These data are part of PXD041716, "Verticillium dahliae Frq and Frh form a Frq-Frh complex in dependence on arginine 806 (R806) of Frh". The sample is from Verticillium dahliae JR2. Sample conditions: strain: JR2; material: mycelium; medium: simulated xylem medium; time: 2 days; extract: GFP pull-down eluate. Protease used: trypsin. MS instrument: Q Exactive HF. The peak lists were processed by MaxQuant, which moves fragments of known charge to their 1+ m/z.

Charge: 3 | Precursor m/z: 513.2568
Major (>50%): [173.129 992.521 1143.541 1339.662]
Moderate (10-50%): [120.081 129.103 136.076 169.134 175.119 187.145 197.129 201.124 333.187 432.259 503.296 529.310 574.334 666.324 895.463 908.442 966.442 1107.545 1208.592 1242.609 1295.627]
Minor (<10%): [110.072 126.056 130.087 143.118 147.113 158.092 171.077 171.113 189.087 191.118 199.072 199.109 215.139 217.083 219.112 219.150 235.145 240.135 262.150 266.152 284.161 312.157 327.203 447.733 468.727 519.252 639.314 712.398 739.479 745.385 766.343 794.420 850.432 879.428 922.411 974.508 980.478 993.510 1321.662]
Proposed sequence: ESITDPTKFWGEK
Confidence in the match: 99%
Modified residues: none; Precursor error: +1.7 ppm; Share of listed intensity explained: 26%; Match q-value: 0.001; Protein's organism: Verticillium dahliae; Observed mass: 1536.749 Da; Residues the ladder does not order: E1-S2, W10-E12
Fragment matches:
Imm-F: 120.081
y1-18: 129.103
y1-17: 130.087
y1: 147.113
a2: 189.087
b2-18: 199.072
b2: 217.083
b3-18: 312.157
internal-PTK: 327.203
y4: 519.252
y5: 666.324
y6: 794.420
y7: 895.463
y8-18: 974.508
y8: 992.521
y9: 1107.545
y10: 1208.592
y11: 1321.662